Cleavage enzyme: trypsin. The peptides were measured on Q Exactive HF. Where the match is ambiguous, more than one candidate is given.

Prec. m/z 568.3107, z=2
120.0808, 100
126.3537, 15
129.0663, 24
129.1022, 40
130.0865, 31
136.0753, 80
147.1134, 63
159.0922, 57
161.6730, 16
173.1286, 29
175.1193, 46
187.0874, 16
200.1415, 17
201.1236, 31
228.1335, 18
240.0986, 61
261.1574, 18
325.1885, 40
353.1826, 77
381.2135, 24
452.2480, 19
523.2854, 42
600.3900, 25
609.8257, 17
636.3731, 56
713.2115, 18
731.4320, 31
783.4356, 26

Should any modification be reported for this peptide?
Yes, the following: cyclisation to pyroglutamate on the N-terminus.

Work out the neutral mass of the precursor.
The expression (m/z − 1.00728) × 2 evaluates to 1134.607 Da.

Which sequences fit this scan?
[Gln->pyro-Glu]-QQLFLAAYAK
Confidence: high

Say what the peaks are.
Imm-F = 120.0808 | y1-H2O = 129.1022 | y1-NH3 = 130.0865 | Imm-Y = 136.0753 | y1 = 147.1134 | y2-H2O = 200.1415 | y2-NH3 = 201.1236 | b2 = 240.0986 | a3 = 325.1885 | b3 = 353.1826 | y3 = 381.2135 | y4 = 452.2480 | y5 = 523.2854 | y6 = 636.3731 | y7 = 783.4356

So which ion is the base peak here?
Peak at m/z 120.0808, assigned Imm-F: the immonium ion of phenylalanine.

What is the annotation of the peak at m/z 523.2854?
It is y5 at m/z 523.2854: the last 5 residues (AAYAK), charge 1+.

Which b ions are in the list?
b2 and b3.